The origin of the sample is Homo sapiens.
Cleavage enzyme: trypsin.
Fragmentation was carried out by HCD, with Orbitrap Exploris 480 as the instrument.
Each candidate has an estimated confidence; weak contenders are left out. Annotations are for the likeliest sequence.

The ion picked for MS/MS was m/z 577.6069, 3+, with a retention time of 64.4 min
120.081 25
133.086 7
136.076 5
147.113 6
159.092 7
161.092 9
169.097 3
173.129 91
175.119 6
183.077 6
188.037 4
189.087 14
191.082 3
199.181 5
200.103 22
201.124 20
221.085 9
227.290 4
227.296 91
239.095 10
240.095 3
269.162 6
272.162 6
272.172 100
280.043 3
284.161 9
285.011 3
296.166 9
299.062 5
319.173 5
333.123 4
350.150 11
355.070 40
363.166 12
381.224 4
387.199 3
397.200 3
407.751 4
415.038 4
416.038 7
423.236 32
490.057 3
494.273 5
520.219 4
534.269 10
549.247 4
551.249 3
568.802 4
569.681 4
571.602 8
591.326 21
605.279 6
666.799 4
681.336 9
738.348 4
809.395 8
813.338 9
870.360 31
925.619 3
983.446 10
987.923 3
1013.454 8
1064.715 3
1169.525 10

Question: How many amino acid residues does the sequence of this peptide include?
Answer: 15 residues in total.

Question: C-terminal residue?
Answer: Arginine [R].

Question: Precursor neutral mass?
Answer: The expression (m/z − 1.00728) × 3 evaluates to 1729.799 Da.

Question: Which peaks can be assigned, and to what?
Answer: 272.172 [y2], 120.081 [immonium F], 189.087 [b2], 534.269 [y4], 284.161 [b3-H2O], 161.092 [a2], 681.336 [y5], 1013.454 [y8], 809.395 [y6], 571.602 [precursor-H2O^3], 605.279 [b6], 175.119 [y1], 333.123 [int(GM(+15.99)Q)], 387.199 [y3]

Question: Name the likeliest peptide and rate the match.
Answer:
- TSITSDIGM(+15.99)QFFDPR, almost certain

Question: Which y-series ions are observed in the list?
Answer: y1, y2, y3, y4, y5, y6 and y8.

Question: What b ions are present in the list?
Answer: b2 and b6.